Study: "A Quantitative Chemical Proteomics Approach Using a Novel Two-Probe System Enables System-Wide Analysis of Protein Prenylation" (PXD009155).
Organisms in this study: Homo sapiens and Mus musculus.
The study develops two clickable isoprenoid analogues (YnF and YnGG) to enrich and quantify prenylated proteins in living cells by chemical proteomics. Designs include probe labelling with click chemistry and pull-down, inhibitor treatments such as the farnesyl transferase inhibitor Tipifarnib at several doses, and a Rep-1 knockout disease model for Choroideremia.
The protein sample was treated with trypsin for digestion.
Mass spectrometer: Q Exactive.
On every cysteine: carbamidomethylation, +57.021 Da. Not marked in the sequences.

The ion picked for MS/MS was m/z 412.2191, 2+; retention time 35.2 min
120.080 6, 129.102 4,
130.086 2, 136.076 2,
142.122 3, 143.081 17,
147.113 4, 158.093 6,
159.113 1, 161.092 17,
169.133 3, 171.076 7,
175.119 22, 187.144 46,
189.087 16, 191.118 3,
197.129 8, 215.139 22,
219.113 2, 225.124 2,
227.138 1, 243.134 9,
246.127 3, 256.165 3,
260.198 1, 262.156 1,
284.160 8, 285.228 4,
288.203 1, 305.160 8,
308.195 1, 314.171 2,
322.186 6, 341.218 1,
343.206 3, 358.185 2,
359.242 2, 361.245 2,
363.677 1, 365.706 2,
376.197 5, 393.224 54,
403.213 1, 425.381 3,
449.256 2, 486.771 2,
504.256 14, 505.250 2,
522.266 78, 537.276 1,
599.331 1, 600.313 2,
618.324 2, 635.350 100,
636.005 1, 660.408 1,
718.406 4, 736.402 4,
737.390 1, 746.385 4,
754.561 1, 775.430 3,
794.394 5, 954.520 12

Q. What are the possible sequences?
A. STLEAFR
Certainty: secure
Alternatives: none

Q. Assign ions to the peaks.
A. 175.119 y(1), 322.186 y(2), 393.224 y(3), 522.266 y(4), 635.350 y(5), 736.402 y(6), 189.087 b(2), 158.093 y(1)-NH3, 305.160 y(2)-NH3, 376.197 y(3)-NH3, 504.256 y(4)-H2O, 618.324 y(5)-NH3, 171.076 b(2)-H2O, 284.160 b(3)-H2O, 161.092 a(2), 403.213 parent-H2O^2, 187.144 internal TL-CO, 191.118 internal AF-CO, 197.129 internal TL-H2O, 215.139 internal TL, 219.113 internal AF, 225.124 internal LE-H2O, 243.134 internal LE, 314.171 internal LEA, 120.080 immonium F

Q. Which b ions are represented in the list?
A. b2.